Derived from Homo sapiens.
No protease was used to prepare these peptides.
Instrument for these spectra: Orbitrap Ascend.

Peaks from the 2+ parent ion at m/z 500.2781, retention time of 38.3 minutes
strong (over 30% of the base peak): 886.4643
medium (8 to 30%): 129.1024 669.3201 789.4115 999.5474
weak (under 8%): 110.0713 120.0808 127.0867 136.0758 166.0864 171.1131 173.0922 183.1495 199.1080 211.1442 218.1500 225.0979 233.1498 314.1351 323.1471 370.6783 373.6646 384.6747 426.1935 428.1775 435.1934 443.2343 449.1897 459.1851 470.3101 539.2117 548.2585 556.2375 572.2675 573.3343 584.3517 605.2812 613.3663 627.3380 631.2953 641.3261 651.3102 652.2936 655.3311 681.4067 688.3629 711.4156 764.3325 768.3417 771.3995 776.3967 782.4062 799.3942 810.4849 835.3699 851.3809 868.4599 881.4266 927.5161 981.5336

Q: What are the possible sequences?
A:
  IPTDNQIKA - near certain

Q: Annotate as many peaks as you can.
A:
| m/z | ion |
|---|---|
| 218.1500 | y2 |
| 573.3343 | y5 |
| 688.3629 | y6 |
| 789.4115 | y7 |
| 886.4643 | y8 |
| 211.1442 | b2 |
| 669.3201 | b6 |
| 782.4062 | b7 |
| 771.3995 | y7-H2O |
| 868.4599 | y8-H2O |
| 651.3102 | b6-H2O |
| 652.2936 | b6-NH3 |
| 183.1495 | a2 |
| 641.3261 | a6 |
| 999.5474 | parent |
| 171.1131 | int. PT-CO |
| 199.1080 | int. PT |
| 314.1351 | int. PTD |
| 428.1775 | int. PTDN |
| 459.1851 | int. TDNQ |
| 556.2375 | int. PTDNQ |
Apparently also in the isolation window: SHSHVGYTL, charge 2, m/z 500.75; its peaks: b2 225.0979, y2 233.1498, b4 449.1897, b5 548.2585, b6 605.2812, b7 768.3417, y7 776.3967